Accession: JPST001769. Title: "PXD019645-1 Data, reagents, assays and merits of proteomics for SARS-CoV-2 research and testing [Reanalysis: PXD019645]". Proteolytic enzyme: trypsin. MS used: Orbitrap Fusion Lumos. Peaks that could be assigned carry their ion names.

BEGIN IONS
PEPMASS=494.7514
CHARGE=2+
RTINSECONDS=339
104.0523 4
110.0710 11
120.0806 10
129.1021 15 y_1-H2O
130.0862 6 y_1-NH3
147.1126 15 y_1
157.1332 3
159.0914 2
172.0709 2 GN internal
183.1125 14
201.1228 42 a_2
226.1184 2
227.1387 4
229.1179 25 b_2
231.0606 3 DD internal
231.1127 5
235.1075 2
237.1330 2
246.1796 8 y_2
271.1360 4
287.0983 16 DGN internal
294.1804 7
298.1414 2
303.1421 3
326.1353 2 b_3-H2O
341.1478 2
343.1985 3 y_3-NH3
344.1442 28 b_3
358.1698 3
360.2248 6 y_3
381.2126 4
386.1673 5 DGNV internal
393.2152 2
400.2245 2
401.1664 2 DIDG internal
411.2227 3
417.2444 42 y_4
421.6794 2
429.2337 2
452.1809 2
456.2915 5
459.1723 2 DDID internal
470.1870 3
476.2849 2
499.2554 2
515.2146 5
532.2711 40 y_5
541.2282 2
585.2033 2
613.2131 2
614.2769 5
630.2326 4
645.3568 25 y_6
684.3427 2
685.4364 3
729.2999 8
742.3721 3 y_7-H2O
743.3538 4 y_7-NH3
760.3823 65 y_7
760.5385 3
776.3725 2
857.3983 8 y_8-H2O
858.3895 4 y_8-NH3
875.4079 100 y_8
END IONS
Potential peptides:
1. IDDIDGNVK	0.99
Chemical formula: C41H69N11O17
Precursor error: +1.0 ppm
Observed mass: 987.488 Da
Stretches of unproven order: none